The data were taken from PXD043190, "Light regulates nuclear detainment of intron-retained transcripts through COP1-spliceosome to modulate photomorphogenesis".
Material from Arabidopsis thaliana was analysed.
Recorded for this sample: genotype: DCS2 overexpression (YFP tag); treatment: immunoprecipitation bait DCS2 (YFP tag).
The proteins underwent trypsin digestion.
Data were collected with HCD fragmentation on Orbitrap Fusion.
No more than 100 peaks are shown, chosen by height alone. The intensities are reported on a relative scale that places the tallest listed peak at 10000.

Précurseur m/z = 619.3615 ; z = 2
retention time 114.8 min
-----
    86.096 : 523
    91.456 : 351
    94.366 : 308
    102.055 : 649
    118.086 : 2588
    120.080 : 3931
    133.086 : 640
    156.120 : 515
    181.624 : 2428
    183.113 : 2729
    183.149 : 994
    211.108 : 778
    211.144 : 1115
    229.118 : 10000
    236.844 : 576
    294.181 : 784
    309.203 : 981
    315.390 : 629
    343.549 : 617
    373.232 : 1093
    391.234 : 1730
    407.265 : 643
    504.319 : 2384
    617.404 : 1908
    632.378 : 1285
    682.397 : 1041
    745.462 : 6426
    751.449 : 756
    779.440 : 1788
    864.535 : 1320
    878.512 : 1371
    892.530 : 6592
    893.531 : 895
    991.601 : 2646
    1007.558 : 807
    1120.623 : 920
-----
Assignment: LPPPVLQFVEV, probability 98%
Formula: C61H96N12O15 | Theoretical neutral mass: 1236.7118 Da | Mass error: -2.7 ppm | Explained intensity: 73% | Taxon: Arabidopsis thaliana | Order not fixed by the main ion series: L1-P2, P3-V5
Peaks accounted for: y2-H2O (229.118) | b8 (892.530) | b7 (745.462) | immonium F (120.080) | b9 (991.601) | y1 (118.086) | b5 (504.319) | b6 (617.404) | internal PPPV (391.234) | a8 (864.535) | internal PPPVLQ (632.378) | b2 (211.144) | internal PPVLQF (682.397) | a2 (183.149) | b8 13C (893.531) | internal PPV (294.181) | immonium E (102.055) | internal PPVL (407.265) | immonium L/I (86.096)